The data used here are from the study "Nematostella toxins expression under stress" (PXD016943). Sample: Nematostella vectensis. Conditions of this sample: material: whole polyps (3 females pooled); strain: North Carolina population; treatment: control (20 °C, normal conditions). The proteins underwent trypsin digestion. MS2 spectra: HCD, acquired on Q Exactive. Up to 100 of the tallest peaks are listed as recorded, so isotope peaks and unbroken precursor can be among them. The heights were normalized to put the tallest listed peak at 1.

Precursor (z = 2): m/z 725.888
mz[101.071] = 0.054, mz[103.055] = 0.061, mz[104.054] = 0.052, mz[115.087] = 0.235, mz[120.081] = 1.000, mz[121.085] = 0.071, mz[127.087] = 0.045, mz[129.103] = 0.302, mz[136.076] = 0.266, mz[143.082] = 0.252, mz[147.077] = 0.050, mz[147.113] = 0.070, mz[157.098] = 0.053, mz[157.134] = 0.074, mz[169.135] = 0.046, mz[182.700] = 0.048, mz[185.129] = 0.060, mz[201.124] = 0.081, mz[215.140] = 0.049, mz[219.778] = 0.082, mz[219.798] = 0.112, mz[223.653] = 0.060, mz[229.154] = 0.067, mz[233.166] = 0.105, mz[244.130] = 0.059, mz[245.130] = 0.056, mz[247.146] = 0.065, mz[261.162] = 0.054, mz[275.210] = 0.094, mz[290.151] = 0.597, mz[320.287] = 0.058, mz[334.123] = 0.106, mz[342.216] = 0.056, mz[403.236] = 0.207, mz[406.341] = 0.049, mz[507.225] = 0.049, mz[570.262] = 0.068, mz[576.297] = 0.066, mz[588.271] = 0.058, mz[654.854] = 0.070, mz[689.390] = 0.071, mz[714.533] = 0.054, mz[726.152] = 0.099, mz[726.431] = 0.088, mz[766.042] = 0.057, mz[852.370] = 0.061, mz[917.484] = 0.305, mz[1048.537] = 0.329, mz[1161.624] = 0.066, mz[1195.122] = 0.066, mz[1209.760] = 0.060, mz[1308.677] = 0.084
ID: (carb)-VFLMDLLDADKK, good
Mods: carbamylation on the N-terminus | Theoretical neutral mass: 1449.7538 Da | Bonds covered: 7 of 11 | Source protein: EF-hand domain-containing protein (NEMVEDRAFT_v1g236565, A7RRJ5) | Position in protein: 135-146 | Taxon: Nematostella vectensis | Observed mass: 1449.761 Da
Interpreted peaks: {"104.054": "imm. M", "115.087": "a1", "120.081": "imm. F", "121.085": "imm. F isotope", "129.103": "y1-H2O", "143.082": "b1", "147.113": "y1", "233.166": "int(FL-CO)", "244.130": "int(DK)", "261.162": "int(FL)", "275.210": "y2", "290.151": "b2", "403.236": "b3", "576.297": "y5", "654.854": "y11²⁺", "689.390": "y6", "1048.537": "y9", "1161.624": "y10", "1308.677": "y11"}